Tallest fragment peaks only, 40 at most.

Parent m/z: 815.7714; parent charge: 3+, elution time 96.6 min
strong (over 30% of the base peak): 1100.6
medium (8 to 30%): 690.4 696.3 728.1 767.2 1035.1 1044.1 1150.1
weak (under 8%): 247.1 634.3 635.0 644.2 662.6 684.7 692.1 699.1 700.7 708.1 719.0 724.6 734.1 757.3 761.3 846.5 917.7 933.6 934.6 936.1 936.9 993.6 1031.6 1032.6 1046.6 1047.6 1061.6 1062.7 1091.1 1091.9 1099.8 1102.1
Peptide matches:
#1 SIFKLQDAQPSAIISNRDTLVE | high
Elemental formula: C107H177N29O36
Precursor error: +0.5 ppm
Share of listed intensity explained: 28%
Backbone bonds with an ion: 5 of 21
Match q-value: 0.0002
Organism: Schizosaccharomyces pombe
Order not fixed by the main ion series: S1-Q9, P10-I13, S15-T19, L20-V21
Ions assigned: 728.1: b20-H2O(3+) or b20-NH3(3+); 767.2: b21(3+); 696.3: b19(3+); 690.4: b19-H2O(3+) or b19-NH3(3+); 708.1: y13(2+); 1031.6: b9; 757.3: b14(2+); 933.6: y8; 1032.6: b9+i; 1046.6: y9; 934.6: y8+i; 635.0: b12-H2O(2+); 1047.6: y9+i

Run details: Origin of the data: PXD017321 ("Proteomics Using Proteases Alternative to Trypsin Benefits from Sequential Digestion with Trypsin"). The sample derives from Schizosaccharomyces pombe OY26. Cells lysed in RIPA with protease inhibitors, short in-gel run on 4-12% Bis-Tris gel, reduction/alkylation, in-gel digestion (AspN or GluC, 16 h), C18 StageTip desalting; nanoLC C18 110 min gradient, Orbitrap Elite, top-20 CID in ion trap. Sample details: strain: oy26; material: whole cell lysate; extract: in-gel digest with GluC. The peptides result from digestion with Glu-C. Acquired on LTQ Orbitrap Elite with CID. Low-resolution MS/MS; allow 0.5 m/z on fragment masses.